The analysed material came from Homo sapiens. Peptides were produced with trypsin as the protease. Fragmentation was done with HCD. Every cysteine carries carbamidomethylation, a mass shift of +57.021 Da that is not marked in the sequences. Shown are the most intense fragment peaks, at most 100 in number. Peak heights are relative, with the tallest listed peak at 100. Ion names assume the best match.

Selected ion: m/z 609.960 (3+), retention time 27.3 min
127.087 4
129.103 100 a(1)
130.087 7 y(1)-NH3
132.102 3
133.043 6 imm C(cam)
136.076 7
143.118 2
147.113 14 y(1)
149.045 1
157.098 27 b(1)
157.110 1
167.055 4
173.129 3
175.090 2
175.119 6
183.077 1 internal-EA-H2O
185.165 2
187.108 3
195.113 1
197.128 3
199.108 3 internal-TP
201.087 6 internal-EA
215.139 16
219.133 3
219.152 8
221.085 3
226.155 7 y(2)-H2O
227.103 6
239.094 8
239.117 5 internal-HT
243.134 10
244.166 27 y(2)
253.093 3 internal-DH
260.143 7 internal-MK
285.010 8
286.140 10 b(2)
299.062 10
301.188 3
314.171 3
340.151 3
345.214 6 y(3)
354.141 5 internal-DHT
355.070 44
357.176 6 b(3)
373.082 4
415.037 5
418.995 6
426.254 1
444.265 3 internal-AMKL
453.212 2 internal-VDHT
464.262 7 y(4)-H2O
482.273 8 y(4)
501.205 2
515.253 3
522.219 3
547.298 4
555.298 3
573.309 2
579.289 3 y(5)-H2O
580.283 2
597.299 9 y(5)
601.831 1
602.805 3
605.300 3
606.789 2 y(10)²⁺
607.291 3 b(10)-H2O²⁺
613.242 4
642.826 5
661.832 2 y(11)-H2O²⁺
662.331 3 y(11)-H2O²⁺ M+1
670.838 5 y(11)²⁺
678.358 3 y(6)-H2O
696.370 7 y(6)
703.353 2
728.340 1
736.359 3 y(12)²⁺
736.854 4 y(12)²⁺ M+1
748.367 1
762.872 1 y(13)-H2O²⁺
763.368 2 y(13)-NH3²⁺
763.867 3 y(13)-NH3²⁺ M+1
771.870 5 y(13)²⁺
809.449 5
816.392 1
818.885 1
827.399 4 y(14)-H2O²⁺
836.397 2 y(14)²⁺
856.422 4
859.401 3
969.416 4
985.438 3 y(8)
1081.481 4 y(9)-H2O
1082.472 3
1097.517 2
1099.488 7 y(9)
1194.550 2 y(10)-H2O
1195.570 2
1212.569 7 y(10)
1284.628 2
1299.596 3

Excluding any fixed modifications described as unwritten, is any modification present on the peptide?
Yes, it is modified: carbamylation on the N-terminus.

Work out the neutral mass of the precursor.
Applying (m/z − 1.00728) × 3 yields 1826.858 Da.

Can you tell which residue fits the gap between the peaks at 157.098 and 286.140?
The distance between the peaks is 129.042, which fits the residue mass of glutamate (E), 129.043.

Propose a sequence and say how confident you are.
- [Carbamyl]-LEAMKLNECVDHTPK: near certain, 99%

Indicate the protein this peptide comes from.
Glutathione S-transferase omega-1 (GSTO1, P78417), residues 184 to 198.

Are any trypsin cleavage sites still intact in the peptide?
The peptide has 1, after K5.

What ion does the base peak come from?
It is a(1) at m/z 129.103: the first residue (L), charge 1+, minus CO.